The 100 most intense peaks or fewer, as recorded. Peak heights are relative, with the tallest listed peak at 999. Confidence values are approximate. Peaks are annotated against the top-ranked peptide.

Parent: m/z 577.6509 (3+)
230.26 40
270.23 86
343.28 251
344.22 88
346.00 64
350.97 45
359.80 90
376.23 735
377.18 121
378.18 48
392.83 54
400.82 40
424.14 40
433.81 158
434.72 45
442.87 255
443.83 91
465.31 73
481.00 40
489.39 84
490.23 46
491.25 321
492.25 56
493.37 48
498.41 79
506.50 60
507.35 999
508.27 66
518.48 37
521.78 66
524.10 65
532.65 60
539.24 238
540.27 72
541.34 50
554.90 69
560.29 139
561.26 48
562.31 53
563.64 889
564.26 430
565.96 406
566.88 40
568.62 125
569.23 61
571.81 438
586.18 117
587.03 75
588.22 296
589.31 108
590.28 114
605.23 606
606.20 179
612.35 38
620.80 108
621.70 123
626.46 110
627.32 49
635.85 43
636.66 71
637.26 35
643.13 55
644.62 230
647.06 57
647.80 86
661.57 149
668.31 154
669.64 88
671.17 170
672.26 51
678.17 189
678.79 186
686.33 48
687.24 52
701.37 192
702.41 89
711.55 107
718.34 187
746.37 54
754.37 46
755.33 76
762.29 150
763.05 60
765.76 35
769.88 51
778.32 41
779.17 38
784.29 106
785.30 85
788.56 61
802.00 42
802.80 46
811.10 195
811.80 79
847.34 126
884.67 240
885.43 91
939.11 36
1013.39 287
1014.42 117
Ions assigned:
343.28 → b1
359.80 → y4++
376.23 → y1
377.18 → y1 isotope
424.14 → y5++
433.81 → b6-H2O++
442.87 → b6++
491.25 → y2
492.25 → y2 isotope
507.35 → b7++
563.64 → b8++
571.81 → precursor-H2O+++
588.22 → y3-NH3
589.31 → y3-NH3 isotope
605.23 → y3
606.20 → y3 isotope
620.80 → b9++
668.31 → b4
678.79 → b10++
701.37 → y4-NH3
702.41 → y4-NH3 isotope
718.34 → y4
755.33 → b5
847.34 → y5
1013.39 → b7
1014.42 → b7 isotope
Best match: [TMT6plex]-LPPMSEELNDK[TMT6plex], 99%
Modified residues: a TMT 6/10/11-plex tag on the N-terminus and a TMT 6/10/11-plex tag on K11; Elemental formula: C70[13C]8H129N15[15N]2O24S; Calculated mass: 1729.9326 Da; Bonds covered: 8 of 10; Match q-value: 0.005; Taxon: Homo sapiens; Measured neutral mass: 1729.931 Da; Residues whose order the peaks leave open: P2-M4

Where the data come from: The sample analysed here came from Homo sapiens. Digested with trypsin. The instrument in this experiment was Orbitrap Fusion; ions were fragmented by CID. MS2 resolution: low (0.5 m/z tolerance).